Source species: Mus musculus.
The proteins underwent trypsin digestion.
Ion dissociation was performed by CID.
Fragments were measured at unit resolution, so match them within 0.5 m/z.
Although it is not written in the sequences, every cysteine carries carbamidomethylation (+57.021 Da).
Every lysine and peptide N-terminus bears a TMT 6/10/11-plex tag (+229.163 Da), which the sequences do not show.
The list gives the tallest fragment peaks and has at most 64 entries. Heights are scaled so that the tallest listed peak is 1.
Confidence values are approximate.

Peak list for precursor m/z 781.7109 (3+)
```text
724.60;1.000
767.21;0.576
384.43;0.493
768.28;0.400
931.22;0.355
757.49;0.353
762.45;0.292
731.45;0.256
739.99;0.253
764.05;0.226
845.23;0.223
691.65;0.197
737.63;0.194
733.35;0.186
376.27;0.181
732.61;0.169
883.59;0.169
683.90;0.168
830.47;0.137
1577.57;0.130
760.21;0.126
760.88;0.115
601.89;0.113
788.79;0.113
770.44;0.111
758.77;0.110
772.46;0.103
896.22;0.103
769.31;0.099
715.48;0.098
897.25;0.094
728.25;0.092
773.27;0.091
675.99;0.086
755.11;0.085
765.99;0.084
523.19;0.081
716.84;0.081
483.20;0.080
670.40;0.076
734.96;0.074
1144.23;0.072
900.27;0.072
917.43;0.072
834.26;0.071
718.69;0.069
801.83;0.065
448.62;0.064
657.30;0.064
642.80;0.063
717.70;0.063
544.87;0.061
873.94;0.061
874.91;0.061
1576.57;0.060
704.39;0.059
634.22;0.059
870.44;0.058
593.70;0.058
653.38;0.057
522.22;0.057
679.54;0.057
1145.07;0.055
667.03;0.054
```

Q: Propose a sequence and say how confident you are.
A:
  YQLQS[Phospho]QENFEPFM[Oxidation]K | 99%

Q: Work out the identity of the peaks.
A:
ion	m/z
y1+	376.27
y2+	523.19
y3+	670.40
y4+	767.21
y4++	384.43
y6++	522.22
b3+	634.22
b4+	762.45
b7++	593.70
b9++	724.60
b10+	1576.57
y3-NH3+	653.38
b7-H3PO4++	544.87
b8-H3PO4++	601.89
b9-H2O++	715.48
b10-H3PO4++	739.99
b10++ or b11-H3PO4++	788.79

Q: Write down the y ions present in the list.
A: y1, y2, y3, y4 and y6.

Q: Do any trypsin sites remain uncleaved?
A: Zero missed sites.

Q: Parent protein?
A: Fatty acid-binding protein, liver (Fabp1, P12710), residues 7 to 20.